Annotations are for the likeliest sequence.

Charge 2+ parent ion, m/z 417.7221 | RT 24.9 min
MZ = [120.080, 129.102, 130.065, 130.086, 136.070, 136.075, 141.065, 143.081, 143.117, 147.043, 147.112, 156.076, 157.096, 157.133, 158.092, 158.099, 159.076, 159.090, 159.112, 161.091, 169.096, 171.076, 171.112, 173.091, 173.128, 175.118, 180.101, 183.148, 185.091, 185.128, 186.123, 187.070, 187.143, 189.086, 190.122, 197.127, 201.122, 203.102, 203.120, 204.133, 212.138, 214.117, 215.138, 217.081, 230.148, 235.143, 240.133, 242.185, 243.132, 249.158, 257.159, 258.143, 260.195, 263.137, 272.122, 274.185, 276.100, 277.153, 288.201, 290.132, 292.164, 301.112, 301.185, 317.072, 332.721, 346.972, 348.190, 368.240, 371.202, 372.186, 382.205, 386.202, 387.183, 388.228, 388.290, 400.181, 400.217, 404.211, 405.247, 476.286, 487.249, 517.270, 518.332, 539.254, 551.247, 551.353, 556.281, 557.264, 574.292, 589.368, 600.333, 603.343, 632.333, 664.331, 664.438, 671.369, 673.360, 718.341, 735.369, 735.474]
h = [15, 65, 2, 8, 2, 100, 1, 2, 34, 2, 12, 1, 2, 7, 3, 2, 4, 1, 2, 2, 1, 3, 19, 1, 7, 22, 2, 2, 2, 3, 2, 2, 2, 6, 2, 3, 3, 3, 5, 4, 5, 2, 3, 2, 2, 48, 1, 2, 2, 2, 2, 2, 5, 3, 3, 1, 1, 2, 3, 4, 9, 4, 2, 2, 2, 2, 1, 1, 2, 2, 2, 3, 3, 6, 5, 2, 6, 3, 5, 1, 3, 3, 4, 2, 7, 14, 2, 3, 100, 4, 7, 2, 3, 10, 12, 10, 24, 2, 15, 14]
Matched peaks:
m/z 129.102: y_1-H2O+
m/z 130.086: y_1-NH3+
m/z 143.117: a_2+
m/z 147.112: y_1+
m/z 171.112: b_2+
m/z 258.143: y_2-H2O+
m/z 386.202: y_3-H2O+
m/z 387.183: y_3-NH3+
m/z 404.211: y_3+
m/z 487.249: y_4-CH4SO+
m/z 551.247: y_4+
m/z 600.333: y_5-CH4SO+
m/z 664.331: y_5+
m/z 671.369: y_6-CH4SO+
m/z 718.341: y_6-NH3+
m/z 735.369: y_6+
Peptide: VALM[Oxidation]QEK (fairly confident, 90%)
Molecular formula: C35H63N9O12S | Precursor error: -2.4 ppm | Explained intensity: 27% | Bond coverage: 5 of 6 | Order not fixed by the main ion series: Q5-E6

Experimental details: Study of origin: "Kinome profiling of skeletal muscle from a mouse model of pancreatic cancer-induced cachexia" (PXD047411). Species: Mus musculus. The study examines how pancreatic cancer-induced cachexia changes the active kinome of skeletal muscle. Mice received orthotopic pancreatic cancer cells or a sham surgery. Quadriceps muscle was collected when tumour-bearing mice showed cachexia and was profiled by kinase inhibitor bead enrichment and LC-MS/MS. Sample details: strain: C57BL/6J; material: quadriceps muscle; extract: multiplexed kinase inhibitor bead enrichment. Protease: trypsin. Setup: Q Exactive HF, HCD.